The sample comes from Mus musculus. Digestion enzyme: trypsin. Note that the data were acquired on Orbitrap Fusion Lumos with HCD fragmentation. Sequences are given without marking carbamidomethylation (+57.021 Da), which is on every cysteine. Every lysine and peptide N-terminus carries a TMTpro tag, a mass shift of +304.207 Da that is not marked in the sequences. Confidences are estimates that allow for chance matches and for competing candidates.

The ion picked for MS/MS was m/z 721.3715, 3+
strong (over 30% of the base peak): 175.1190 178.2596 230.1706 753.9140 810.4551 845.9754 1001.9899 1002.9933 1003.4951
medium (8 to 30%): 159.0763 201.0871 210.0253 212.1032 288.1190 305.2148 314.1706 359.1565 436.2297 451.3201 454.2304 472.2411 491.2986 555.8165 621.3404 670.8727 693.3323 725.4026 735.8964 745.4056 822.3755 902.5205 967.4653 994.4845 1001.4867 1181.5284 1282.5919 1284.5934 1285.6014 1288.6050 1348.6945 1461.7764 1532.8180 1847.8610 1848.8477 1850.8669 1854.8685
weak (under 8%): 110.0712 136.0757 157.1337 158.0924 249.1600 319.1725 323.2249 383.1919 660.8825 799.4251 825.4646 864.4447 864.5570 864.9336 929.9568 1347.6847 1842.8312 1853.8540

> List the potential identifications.
EKDEMVEQEFNR
Certainty: confident, 99%

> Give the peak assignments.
[(175.12, "y1+"), (693.33, "y5+"), (1181.53, "y9+"), (305.21, "tag ion"), (621.34, "b5++"), (491.30, "b3++"), (436.23, "y3+"), (555.82, "b4++"), (822.38, "y6+"), (670.87, "b6++"), (864.93, "y11++"), (799.43, "b8++"), (158.09, "y1-NH3+")]

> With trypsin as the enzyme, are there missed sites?
1: after K2.

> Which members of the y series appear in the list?
y1, y3, y5, y6, y9 and y11.

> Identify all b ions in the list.
b3, b4, b5, b6 and b8.